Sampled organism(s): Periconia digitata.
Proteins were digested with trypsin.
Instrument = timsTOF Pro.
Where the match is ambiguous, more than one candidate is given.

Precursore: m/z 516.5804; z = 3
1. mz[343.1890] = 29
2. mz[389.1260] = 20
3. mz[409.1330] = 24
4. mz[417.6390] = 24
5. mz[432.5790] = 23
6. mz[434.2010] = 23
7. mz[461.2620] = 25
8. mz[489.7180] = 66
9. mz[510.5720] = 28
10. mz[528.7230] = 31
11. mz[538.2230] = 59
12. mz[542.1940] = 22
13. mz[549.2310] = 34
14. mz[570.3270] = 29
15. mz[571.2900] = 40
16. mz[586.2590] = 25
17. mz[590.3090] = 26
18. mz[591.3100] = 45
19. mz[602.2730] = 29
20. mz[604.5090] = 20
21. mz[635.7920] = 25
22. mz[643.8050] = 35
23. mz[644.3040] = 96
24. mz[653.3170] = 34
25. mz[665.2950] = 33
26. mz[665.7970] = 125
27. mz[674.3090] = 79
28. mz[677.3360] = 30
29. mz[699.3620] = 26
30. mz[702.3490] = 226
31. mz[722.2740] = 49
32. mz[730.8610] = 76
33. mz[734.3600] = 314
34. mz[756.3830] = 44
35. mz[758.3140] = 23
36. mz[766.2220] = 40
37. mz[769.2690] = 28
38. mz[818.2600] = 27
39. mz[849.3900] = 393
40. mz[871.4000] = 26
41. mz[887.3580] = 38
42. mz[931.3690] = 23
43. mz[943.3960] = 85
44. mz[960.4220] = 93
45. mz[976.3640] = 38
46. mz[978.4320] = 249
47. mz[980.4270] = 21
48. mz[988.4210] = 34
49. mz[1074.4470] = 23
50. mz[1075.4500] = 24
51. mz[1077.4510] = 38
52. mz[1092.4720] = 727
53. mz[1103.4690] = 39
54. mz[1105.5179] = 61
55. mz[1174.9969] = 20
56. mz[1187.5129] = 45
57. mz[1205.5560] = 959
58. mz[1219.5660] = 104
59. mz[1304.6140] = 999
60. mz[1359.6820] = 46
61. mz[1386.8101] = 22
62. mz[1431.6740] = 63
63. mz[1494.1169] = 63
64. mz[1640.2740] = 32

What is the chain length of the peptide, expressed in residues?
Peptide length = 15 residues.

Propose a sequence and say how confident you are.
SGVVINEDGSEGEKK
Match confidence: 99%

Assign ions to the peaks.
461.26 is y4; 590.31 is y5; 677.34 is y6; 734.36 is y7; 849.39 is y8; 978.43 is y9; 489.72 is y9++; 1092.47 is y10; 1205.56 is y11; 1304.61 is y12; 702.35 is y13++; 730.86 is y14++; 570.33 is b6; 699.36 is b7; 871.40 is b9; 960.42 is y9-H2O; 1075.45 is y10-NH3; 538.22 is y10-NH3++; 643.81 is y12-H2O++; 644.30 is y12-NH3++; 389.13 is internal EDGS